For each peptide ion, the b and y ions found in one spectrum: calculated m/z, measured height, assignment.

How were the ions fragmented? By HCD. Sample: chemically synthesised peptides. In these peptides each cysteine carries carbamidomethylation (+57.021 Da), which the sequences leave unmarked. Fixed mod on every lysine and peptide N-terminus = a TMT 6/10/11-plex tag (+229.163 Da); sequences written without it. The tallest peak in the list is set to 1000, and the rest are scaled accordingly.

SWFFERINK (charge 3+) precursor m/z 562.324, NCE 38
245.663 30 "y2++"
302.205 40 "y3++"
317.202 370 "b1"
376.276 450 "y1"
380.256 530 "y4++"
444.777 40 "y5++"
490.319 1000 "y2"
503.282 450 "b2"
518.311 90 "y6++"
541.785 240 "b6++"
591.845 150 "y7++"
598.327 30 "b7++"
603.403 620 "y3"
650.350 820 "b3"
655.348 60 "b8++"
684.885 210 "y8++"
797.418 370 "b4"
926.461 220 "b5"

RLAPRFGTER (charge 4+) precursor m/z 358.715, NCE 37
175.119 1000 "y1"
193.639 360 "b1++"
250.181 90 "b2++"
275.187 110 "b5+++"
285.700 460 "b3++"
304.162 270 "y2"
334.226 140 "b4++"
386.271 90 "b1"
405.209 240 "y3"
419.914 50 "b9+++"
431.730 630 "y7++"
462.231 830 "y4"
467.249 270 "y8++"
523.791 260 "y9++"
570.393 60 "b3"
609.299 690 "y5"
667.445 90 "b4"

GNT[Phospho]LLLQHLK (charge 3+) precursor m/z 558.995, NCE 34
287.192 20 "b1"
313.713 780 "y3++"
376.276 950 "y1"
377.742 110 "y4++"
401.235 60 "b2"
434.284 280 "y5++"
489.360 1000 "y2"
490.826 80 "y6++"
547.368 100 "y7++"
582.249 60 "b3"
593.813 70 "b8++"
626.419 670 "y3"
650.355 30 "b9++"
695.333 100 "b4"
754.477 160 "y4"
808.417 300 "b5"
867.561 60 "y5"
921.501 100 "b6"
1049.559 90 "b7"

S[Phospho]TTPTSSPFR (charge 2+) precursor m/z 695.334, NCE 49
175.119 1000 "y1"
297.156 10 "y5++"
322.187 60 "y2"
397.169 80 "b1"
419.240 320 "y3"
506.272 120 "y4"
593.304 90 "y5"
599.264 40 "b3"
694.352 60 "y6"
791.405 130 "y7"
892.452 20 "y8"
993.500 20 "y9"

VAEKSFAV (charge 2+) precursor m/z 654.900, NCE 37
118.086 10 "y1"
189.123 40 "y2"
329.239 840 "b1"
400.276 330 "b2"
443.792 320 "b4++"
487.308 660 "b5++"
529.318 490 "b3"
560.842 1000 "b6++"
596.361 780 "b7++"
780.482 270 "y5"
909.524 160 "y6"
980.561 540 "y7"

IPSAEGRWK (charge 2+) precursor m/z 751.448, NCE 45
343.254 920 "b1"
376.276 830 "y1"
388.242 90 "y4++"
440.307 40 "b2"
527.339 70 "b3"
562.355 560 "y2"
580.325 60 "y8++"
727.419 70 "b5"
775.478 410 "y4"
904.520 50 "y5"
975.557 130 "y6"
1062.589 70 "y7"
1159.642 1000 "y8"

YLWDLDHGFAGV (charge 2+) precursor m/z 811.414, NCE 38
118.086 20 "y1"
175.108 30 "y2"
246.145 50 "y3"
393.234 200 "b1"
506.318 210 "b2"
586.801 510 "b7++"
587.294 280 "y6"
615.301 1000 "y11++"
688.845 180 "b9++"
692.397 100 "b3"
702.321 10 "y7"
724.364 90 "b10++"
752.875 40 "b11++"
807.424 580 "b4"
815.405 10 "y8"
920.508 140 "b5"
1035.535 930 "b6"
1172.594 20 "b7"
1229.595 20 "y11"

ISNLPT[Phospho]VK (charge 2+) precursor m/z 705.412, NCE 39
343.254 600 "b1"
376.276 800 "y1"
430.286 290 "b2"
475.344 410 "y2"
544.329 1000 "b3"
657.413 950 "b4"
754.466 40 "b5"

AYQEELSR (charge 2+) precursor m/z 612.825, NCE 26
175.119 540 "y1"
262.151 70 "y2"
301.207 320 "b1"
375.235 670 "y3"
464.271 140 "b2"
504.278 720 "y4"
633.320 80 "y5"
721.372 780 "b4"
761.379 100 "y6"
850.414 1000 "b5"
924.442 410 "y7"
963.498 480 "b6"
1050.531 450 "b7"

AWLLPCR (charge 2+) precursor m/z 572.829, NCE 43
175.119 701 "y1"
301.207 680 "b1"
335.150 52 "y2"
432.202 443 "y3"
487.287 855 "b2"
545.286 103 "y4"
600.371 1000 "b3"
658.370 144 "y5"
713.455 361 "b4"
844.450 165 "y6"